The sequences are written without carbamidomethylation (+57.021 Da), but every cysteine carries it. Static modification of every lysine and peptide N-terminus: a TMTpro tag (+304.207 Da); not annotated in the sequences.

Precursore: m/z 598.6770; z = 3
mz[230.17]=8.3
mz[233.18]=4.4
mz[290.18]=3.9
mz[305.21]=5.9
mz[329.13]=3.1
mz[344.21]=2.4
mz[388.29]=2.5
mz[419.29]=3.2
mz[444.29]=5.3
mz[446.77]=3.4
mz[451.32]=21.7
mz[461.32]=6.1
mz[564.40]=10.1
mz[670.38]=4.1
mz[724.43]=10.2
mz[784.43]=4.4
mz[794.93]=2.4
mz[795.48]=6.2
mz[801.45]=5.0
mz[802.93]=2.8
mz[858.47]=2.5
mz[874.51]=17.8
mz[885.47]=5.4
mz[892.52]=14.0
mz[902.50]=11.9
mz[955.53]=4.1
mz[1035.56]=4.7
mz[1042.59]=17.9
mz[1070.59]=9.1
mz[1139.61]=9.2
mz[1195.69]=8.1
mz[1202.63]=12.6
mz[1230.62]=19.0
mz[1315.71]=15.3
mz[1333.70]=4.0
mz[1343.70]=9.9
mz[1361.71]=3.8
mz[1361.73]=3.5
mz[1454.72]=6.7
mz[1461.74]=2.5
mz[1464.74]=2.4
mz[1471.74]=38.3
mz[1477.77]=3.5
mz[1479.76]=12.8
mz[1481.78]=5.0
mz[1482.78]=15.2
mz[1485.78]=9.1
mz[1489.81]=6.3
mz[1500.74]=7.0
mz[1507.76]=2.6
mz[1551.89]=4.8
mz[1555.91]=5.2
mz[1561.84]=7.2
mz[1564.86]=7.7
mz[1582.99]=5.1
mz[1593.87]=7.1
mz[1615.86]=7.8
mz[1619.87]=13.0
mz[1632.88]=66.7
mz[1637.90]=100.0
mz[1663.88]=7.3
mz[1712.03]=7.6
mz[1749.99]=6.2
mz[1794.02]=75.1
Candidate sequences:
1. RPENTPACLK: 99%
Modified residues: only the fixed ones
Formula: C65[13C]14H134N18[15N]4O22S
Theoretical neutral mass: 1793.0115 Da
Mass error: -1.3 ppm
Share of listed intensity explained: 41%
Source protein: Protein ADP-ribosylarginine hydrolase-like protein 1 isoform X1 (ADPRHL1, A0A9F5MPV3)
Residues: 1162-1171
Assignments: precursor = 1794.02; y(1) = 451.32; b(8) = 1230.62; a(7) = 1042.59; a(5) = 874.51; y(9)-H2O = 1315.71; y(5) = 892.52; a(8) = 1202.63; b(5) = 902.50; y(3) = 724.43; y(2) = 564.40; b(9) = 1343.70; b(7) = 1070.59; y(4) = 795.48; b(1) = 461.32; tag ion = 305.21; b(5)-NH3 = 885.47; b(4) = 801.45; b(4)-NH3 = 784.43; b(3)-NH3 = 670.38; y(9) = 1333.70; y(5)²⁺ = 446.77; int. PAC = 329.13; b(3)²⁺ = 344.21

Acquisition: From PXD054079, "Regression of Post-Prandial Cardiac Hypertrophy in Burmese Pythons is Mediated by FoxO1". The origin of the sample is Python bivittatus. The sample: material: heart ventricle tissue; mixed: pooled feeding timepoints (TMT multiplex). The proteins underwent trypsin digestion. Acquisition was done on Q Exactive HF-X. Where isotope peaks gave a fragment's charge, it was converted to its singly charged m/z.